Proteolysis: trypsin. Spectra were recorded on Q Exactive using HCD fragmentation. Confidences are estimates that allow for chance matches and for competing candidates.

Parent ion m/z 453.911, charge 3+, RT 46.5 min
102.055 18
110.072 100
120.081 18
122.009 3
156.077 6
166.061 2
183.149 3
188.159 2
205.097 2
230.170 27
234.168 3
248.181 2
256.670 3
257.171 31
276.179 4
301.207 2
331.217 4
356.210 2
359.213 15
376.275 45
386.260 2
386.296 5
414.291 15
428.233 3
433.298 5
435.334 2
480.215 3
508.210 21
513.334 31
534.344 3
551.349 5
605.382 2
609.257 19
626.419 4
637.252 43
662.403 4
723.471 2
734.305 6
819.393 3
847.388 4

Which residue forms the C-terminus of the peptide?
Residue: lysine (K).

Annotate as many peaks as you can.
imm. E (102.055); imm. H (110.072); cleaved tag (230.170); y2 2+ (257.171); a1 (331.217); b1 (359.213); y1 (376.275); a2 (480.215); b2 (508.210); y2 (513.334); a3 (609.257); y3 (626.419); b3 (637.252); y4 (723.471); b4 (734.305); a5 (819.393); b5 (847.388)

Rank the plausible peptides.
  [+229.1629]-EC[+45.9877]EPLHK[+229.1629]	99%

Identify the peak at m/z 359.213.
m/z 359.213 corresponds to b1, i.e. the first residue (E), charge 1+.

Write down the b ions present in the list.
b1, b2, b3, b4 and b5.

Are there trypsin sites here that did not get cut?
None present.

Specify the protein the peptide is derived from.
Monocarboxylate transporter 2 (SLC16A7, G1SIY0), residues 452 to 458.